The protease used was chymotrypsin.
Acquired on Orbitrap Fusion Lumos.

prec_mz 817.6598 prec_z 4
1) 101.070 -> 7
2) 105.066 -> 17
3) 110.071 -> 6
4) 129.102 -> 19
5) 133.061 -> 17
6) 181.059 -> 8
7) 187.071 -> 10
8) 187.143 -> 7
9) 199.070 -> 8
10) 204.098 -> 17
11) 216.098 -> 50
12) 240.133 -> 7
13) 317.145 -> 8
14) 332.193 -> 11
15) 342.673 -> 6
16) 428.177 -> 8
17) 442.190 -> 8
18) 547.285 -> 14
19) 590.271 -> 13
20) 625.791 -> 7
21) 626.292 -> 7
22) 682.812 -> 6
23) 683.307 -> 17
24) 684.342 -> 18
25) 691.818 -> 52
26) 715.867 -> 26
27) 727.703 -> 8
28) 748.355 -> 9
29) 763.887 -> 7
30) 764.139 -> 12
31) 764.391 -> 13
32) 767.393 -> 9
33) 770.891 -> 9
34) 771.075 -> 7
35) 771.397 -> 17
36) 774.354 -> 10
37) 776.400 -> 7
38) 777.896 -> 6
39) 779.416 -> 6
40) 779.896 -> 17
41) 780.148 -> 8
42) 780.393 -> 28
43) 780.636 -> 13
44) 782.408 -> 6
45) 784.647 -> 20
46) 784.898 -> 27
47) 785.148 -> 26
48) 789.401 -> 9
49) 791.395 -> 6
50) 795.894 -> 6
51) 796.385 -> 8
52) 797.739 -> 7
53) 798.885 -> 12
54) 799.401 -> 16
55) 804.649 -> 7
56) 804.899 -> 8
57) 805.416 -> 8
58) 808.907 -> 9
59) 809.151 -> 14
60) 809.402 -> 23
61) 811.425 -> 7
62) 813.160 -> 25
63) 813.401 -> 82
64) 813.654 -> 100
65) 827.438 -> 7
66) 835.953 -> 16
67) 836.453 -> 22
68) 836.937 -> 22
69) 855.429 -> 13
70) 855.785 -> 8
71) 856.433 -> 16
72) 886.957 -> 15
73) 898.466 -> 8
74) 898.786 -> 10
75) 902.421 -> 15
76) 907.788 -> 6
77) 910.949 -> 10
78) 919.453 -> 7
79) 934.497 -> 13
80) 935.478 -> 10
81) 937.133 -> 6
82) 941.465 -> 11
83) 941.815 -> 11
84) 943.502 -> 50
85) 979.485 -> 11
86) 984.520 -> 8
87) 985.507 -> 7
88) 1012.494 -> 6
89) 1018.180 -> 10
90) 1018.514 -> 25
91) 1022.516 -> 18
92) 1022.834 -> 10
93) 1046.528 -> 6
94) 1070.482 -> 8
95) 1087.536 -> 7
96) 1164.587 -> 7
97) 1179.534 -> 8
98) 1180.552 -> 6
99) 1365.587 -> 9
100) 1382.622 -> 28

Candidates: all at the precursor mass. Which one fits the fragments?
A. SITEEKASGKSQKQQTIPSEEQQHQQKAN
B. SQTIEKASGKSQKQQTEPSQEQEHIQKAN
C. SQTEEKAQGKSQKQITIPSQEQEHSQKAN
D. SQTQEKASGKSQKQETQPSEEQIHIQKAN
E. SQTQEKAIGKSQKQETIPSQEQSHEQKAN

Selected: C, SQTEEKAQGKSQKQITIPSQEQEHSQKAN. Counting the matched b and y ions gives 4 for A, 9 for B, 30 for C, 9 for D and 19 for E.

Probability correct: 99%
Matched peaks: 101.07 Q immonium, 110.07 H immonium, 133.06 y1+, 187.07 y2-NH3+, 199.07 b2-NH3+, 204.10 y2+, 216.10 b2+, 317.15 b3+, 332.19 y3+, 342.67 y6++, 428.18 b4-H2O+, 442.19 internal PSQE, 547.29 y5+, 682.81 y12-H2O++, 683.31 y12-NH3++, 684.34 y6+, 691.82 y12++, 715.87 b13++, 727.70 y19+++, 748.36 y13++, 763.89 y27++++, 764.14 y27++++ M+1, 764.39 y27++++ M+2, 770.89 b14-H2O++, 771.40 b14-H2O++ M+1, 774.35 b7+, 776.40 b21+++, 779.90 b14++, 780.39 b14++ M+1, 789.40 y21+++, 798.89 y14++, 813.16 parent-H2O++++, 827.44 b15-H2O++, 855.43 y15++, 855.79 y23+++, 886.96 b16++, 898.47 y24+++, 902.42 b8+, 907.79 b24+++, 910.95 y16-NH3++, 919.45 y16++, 934.50 b17-H2O++, 943.50 b17++, 979.49 b26+++, 1018.18 y27+++, 1018.51 y27+++ M+1, 1070.48 y9+, 1087.54 b10+, 1180.55 y10-H2O+, 1365.59 y12-NH3+, 1382.62 y12+